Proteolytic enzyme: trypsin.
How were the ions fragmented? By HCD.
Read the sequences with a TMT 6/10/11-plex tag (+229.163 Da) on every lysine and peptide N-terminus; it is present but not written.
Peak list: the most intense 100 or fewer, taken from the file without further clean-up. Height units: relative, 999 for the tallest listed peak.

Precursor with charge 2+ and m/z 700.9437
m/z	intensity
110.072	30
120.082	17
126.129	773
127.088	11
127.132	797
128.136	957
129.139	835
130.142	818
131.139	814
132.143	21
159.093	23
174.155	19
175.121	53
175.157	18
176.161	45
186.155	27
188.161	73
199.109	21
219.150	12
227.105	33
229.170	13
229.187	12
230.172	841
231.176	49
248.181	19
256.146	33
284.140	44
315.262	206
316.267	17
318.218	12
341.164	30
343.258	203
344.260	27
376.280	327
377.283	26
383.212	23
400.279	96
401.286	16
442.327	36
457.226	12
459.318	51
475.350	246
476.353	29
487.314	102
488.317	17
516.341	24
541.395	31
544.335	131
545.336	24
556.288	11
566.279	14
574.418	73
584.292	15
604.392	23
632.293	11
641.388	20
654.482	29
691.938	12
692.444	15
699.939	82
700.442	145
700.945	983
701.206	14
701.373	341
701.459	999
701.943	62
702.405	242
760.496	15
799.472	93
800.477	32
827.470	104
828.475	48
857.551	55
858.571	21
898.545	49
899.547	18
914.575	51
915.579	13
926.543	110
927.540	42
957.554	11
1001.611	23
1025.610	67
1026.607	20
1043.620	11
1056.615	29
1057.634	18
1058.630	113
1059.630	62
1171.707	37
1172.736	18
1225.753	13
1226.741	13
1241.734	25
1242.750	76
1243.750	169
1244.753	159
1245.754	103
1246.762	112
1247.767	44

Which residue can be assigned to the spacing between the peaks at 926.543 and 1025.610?
The gap amounts to 99.067; the matching residue is valine (V) at residue mass 99.068.

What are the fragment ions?
376.280 → y1 +K
475.350 → y2 +V
574.418 → y3 +V
760.496 → y4 +W
857.551 → y5 +P
914.575 → y6 +G
1001.611 → y7 +S
1058.630 → y8 +G
343.258 → b1 +I
400.279 → b2 +G
487.314 → b3 +S
544.335 → b4 +G
641.388 → b5 +P
827.470 → b6 +W
926.543 → b7 +V
1025.610 → b8 +V
315.262 → a1
459.318 → a3
516.341 → a4
799.472 → a6
898.545 → a7
691.938 → p-18^2
700.945 → p^2
256.146 → int(PW-28)
284.140 → int(PW)
341.164 → int(GPW)
383.212 → int(PWV)
159.093 → W immonium
230.172 → whole tag
126.129 → reporter
127.132 → reporter
128.136 → reporter
129.139 → reporter
130.142 → reporter
131.139 → reporter
132.143 → reporter+i
231.176 → whole tag+i
316.267 → a1+i
344.260 → b1+i
377.283 → y1+i
401.286 → b2+i
476.353 → y2+i
488.317 → b3+i
545.336 → b4+i
692.444 → p-18^2+i
800.477 → a6+i
828.475 → b6+i
899.547 → a7+i
915.579 → y6+i
927.540 → b7+i
1026.607 → b8+i
1059.630 → y8+i

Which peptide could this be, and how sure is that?
IGSGPWVVK (99%)